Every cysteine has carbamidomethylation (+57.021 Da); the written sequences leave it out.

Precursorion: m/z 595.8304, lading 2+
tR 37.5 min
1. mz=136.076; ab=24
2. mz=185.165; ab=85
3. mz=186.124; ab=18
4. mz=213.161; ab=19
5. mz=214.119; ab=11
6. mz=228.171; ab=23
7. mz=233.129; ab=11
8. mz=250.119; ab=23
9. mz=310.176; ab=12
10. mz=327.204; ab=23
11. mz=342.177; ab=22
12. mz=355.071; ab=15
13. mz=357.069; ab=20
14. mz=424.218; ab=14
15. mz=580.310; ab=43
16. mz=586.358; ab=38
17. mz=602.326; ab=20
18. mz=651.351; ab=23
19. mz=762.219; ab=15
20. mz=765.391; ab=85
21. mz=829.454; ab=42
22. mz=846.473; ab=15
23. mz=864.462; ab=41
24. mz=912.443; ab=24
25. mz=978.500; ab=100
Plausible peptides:
1. VINVNAK[Formyl]NYK	good, 90%
PTMs: formylation on K7
Species: Mus musculus
Measured neutral mass: 1189.646 Da
Order taken from the database: V1-I2, Y9-K10
Matched peaks: 310.176: y2+, 424.218: y3+, 580.310: y4+, 651.351: y5+, 765.391: y6+, 864.462: y7+, 978.500: y8+, 213.161: b2+, 327.204: b3+, 185.165: a2+, 186.124: internal NV-CO, 214.119: internal NV, 342.177: internal NAK[Formyl], 136.076: immonium Y

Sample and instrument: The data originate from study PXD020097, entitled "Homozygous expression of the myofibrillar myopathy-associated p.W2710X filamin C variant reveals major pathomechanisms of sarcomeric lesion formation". Sample: Mus musculus. The sample: material: soleus muscle fiber sarcoplasm, laser-microdissected; extract: tryptic digest. The digesting enzyme was trypsin. The spectra were recorded on Q Exactive.